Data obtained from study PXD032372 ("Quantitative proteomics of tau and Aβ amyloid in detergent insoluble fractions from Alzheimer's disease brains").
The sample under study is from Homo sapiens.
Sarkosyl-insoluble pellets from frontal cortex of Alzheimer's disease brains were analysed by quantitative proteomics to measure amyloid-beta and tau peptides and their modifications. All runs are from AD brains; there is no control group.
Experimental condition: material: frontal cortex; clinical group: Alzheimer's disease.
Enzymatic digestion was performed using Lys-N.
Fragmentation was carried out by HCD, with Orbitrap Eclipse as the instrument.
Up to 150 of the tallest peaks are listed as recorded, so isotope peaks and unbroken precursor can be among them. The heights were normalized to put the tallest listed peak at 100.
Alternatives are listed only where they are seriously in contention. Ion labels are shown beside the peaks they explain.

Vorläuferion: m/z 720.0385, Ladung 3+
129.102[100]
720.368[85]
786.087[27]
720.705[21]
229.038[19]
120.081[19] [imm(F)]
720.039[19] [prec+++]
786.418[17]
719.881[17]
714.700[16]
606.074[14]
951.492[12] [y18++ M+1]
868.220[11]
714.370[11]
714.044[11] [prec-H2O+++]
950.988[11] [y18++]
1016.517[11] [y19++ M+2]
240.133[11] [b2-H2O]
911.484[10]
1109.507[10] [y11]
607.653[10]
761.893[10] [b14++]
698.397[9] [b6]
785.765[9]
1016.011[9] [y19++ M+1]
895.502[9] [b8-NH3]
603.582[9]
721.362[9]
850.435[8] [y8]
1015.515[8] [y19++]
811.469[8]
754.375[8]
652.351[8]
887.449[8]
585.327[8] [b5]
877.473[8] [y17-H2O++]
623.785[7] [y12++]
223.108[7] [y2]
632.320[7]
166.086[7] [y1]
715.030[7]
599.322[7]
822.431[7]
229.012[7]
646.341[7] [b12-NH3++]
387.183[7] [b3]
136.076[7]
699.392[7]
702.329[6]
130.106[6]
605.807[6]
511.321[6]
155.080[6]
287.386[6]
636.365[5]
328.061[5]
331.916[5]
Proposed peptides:
* KEEVVLLTHGDSVDKVADGF, probability 0.99
Mods: none | Chemical formula: C95H152N24O33 | Calculated mass: 2157.0954 Da | Precursor mass error: -0.8 ppm | Bonds covered: 11 of 19 | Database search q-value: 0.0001 | Protein's organism: Homo sapiens | Residues whose order the peaks leave open: L7-T8, G10-S12, V13-D14, K15-D18